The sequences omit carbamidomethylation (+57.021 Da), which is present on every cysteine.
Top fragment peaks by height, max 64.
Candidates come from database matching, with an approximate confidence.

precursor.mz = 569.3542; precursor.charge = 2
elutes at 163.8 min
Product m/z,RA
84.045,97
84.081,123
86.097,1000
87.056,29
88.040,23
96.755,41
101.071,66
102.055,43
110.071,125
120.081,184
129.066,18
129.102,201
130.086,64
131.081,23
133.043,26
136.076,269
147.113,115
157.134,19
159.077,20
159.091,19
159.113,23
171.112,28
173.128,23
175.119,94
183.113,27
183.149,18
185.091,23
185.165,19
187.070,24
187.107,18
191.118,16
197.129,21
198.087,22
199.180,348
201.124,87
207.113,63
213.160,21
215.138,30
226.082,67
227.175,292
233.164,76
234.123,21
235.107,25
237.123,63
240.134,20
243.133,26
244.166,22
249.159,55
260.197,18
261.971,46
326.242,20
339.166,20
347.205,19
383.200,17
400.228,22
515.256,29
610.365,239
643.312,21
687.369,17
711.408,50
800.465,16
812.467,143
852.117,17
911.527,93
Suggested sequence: ILVTTPLPQR
Match confidence: 99%
Modifications: none
Molecular formula: C52H92N14O14
Monoisotopic mass: 1136.6917 Da
Precursor mass error: +1.8 ppm
Intensity explained: 55%
Bond coverage: 6 of 9
Protein match: Exocyst component Exo84 C-terminal domain-containing protein (TRIADDRAFT_57419, B3RZE2)
Position in protein: 147-156
Order taken from the database: P6-L7, P8-Q9
Matched peaks:
- imm(Q-NH3), 84.05
- imm(L/I), 86.10
- imm(Q), 101.07
- internal VT-CO, 173.13
- y1, 175.12
- internal VT-H2O, 183.11
- internal LV-CO, 185.17
- a2, 199.18
- internal VT, 201.12
- internal LV, 213.16
- b2, 227.18
- b3, 326.24
- y6-H2O++, 347.21
- y3-NH3, 383.20
- y3, 400.23
- y5, 610.37
- y6, 711.41
- y7, 812.47
- y8, 911.53

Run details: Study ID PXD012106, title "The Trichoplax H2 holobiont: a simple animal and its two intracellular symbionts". Sample species: Trichoplax sp. H2. Experimental condition: material: whole animals. Digested with trypsin. Peptides were fragmented with HCD and the spectra were recorded on Q Exactive.